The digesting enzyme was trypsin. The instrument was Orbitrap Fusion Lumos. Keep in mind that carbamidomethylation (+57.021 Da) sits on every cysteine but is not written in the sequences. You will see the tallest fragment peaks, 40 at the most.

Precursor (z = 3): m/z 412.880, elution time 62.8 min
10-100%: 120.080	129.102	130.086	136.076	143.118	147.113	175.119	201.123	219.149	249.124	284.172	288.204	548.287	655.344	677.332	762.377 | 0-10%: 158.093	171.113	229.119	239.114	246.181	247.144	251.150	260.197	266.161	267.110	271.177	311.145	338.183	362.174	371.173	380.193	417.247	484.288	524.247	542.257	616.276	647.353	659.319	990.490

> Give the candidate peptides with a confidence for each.
FVDIDYSIHK
Conf.: very strong, 99%
Not ruled out: nothing close

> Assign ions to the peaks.
immonium F	120.08
y1-H2O	129.10
y1-NH3	130.09
immonium Y	136.08
y1	147.11
internal SI	201.12
a2	219.15
internal DI	229.12
b2	247.14
internal IH	251.15
y2-H2O	266.16
y2	284.17
internal SIH	338.18
b3	362.17
y4	484.29
y5	647.35
y6	762.38
y8	990.49

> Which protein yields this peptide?
PLAT domain-containing protein (g.23475, A0A1B6GHP8, Cuerna arida), residues 52 to 61.